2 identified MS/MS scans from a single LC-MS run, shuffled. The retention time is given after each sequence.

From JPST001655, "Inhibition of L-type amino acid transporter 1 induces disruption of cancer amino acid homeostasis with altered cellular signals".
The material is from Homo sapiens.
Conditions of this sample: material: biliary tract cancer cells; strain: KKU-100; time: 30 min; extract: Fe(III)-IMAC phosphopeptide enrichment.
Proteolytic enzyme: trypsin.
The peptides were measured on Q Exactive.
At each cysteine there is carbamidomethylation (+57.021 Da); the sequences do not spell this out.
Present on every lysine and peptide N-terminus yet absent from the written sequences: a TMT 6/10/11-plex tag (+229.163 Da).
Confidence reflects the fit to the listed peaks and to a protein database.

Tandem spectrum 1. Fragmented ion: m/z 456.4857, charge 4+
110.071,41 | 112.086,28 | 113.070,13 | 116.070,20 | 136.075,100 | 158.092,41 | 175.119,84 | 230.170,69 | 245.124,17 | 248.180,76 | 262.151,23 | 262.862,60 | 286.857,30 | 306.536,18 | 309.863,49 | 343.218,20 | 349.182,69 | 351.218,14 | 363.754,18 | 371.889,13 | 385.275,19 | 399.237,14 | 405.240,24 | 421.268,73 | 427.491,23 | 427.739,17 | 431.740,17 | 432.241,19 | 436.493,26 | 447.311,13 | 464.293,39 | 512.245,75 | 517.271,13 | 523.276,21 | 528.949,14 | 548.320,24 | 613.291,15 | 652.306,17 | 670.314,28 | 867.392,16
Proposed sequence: KRDS[+79.9663]QGTYSSR
ID confidence: high, 99%
Alternative assignments: none found
Fragment ions: R-NH3 immonium = 112.086; Y immonium = 136.075; y1-NH3 = 158.092; y1 = 175.119; tag ion = 230.170; y2-NH3 = 245.124; y2 = 262.151; b3³⁺ = 286.857; y3 = 349.182; b2-NH3²⁺ = 363.754; b3-NH3²⁺ = 421.268; b4-H3PO4²⁺ = 464.293; y4 = 512.245; y5 = 613.291; y6-H2O = 652.306; y6 = 670.314; y8-H3PO4 = 867.392
Retention time: 29.7 min

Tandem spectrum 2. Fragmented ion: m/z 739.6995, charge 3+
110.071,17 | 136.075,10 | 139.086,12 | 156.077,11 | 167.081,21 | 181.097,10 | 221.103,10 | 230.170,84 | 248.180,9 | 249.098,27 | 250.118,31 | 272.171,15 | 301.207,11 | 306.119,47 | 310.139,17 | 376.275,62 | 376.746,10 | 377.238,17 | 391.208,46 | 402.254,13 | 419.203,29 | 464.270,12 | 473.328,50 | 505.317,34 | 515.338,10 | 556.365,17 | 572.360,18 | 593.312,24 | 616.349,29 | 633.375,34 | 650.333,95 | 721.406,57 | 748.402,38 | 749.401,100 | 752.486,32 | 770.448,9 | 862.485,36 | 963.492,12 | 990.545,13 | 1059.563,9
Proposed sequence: FSEGVLQS[+79.9663]PSQDQEK
ID confidence: fairly high, 95%
Alternative assignments: none found
Fragment ions: tag ion = 230.170; y1 = 376.275; b1 = 377.238; b2 = 464.270; y2 = 505.317; b3 = 593.312; y3-NH3 = 616.349; y3 = 633.375; b4 = 650.333; a5 = 721.406; y4 = 748.402; b5 = 749.401; b6 = 862.485; y6 = 963.492; b7 = 990.545; b8-H3PO4 = 1059.563
Retention time: 66.9 min